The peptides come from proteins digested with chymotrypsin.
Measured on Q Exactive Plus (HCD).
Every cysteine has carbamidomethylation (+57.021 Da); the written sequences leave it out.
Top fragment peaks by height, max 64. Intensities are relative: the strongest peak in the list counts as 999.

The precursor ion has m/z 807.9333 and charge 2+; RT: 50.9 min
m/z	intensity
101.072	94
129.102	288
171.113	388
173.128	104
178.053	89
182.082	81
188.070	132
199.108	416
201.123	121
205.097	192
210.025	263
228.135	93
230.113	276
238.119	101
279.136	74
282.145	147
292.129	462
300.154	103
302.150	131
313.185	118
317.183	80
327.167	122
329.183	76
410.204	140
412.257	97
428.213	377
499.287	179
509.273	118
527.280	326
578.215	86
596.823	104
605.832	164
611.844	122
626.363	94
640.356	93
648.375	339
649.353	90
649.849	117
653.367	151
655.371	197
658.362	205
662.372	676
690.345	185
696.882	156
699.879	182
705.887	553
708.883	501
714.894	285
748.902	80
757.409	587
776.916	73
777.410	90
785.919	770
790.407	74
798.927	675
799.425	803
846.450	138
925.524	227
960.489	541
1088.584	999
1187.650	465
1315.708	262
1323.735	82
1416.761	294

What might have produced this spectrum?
{"TPTQVKNRPTSISW": "almost certain"}

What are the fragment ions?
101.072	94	imm Q
129.102	288	?
171.113	388	a2
173.128	104	SI-CO internal
178.053	89	?
182.082	81	?
188.070	132	?
199.108	416	b2
201.123	121	SI internal
205.097	192	y1
210.025	263	?
228.135	93	QV internal
230.113	276	TQ internal
238.119	101	?
279.136	74	?
282.145	147	b3-H2O
292.129	462	y2
300.154	103	b3
302.150	131	?
313.185	118	?
317.183	80	?
327.167	122	PTQ internal
329.183	76	TQV internal
410.204	140	b4-H2O
412.257	97	?
428.213	377	b4
499.287	179	a5
509.273	118	b5-H2O
527.280	326	b5
578.215	86	?
596.823	104	b11-H2O²⁺
605.832	164	b11²⁺
611.844	122	?
626.363	94	?
640.356	93	?
648.375	339	?
649.353	90	y11-H2O²⁺
649.849	117	y11-NH3²⁺
653.367	151	b12-H2O²⁺
655.371	197	b6
658.362	205	y11²⁺
662.372	676	b12²⁺
690.345	185	y6
696.882	156	b13-H2O²⁺
699.879	182	y12-H2O²⁺
705.887	553	b13²⁺
708.883	501	y12²⁺
714.894	285	?
748.902	80	y13-NH3²⁺
757.409	587	y13²⁺
776.916	73	?
777.410	90	?
785.919	770	?
790.407	74	?
798.927	675	prec-H2O²⁺
799.425	803	prec-NH3²⁺
846.450	138	y7
925.524	227	b8
960.489	541	y8
1088.584	999	y9
1187.650	465	y10
1315.708	262	y11
1323.735	82	b12
1416.761	294	y12

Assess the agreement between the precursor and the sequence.
The deviation from the calculated m/z of 807.9336 is -0.3 ppm.

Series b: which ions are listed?
b2, b3, b4, b5, b6, b8, b11, b12 and b13.

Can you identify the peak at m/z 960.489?
Ion: y8. m/z: 960.489. Corresponds to the last 8 residues (NRPTSISW), charge 1+.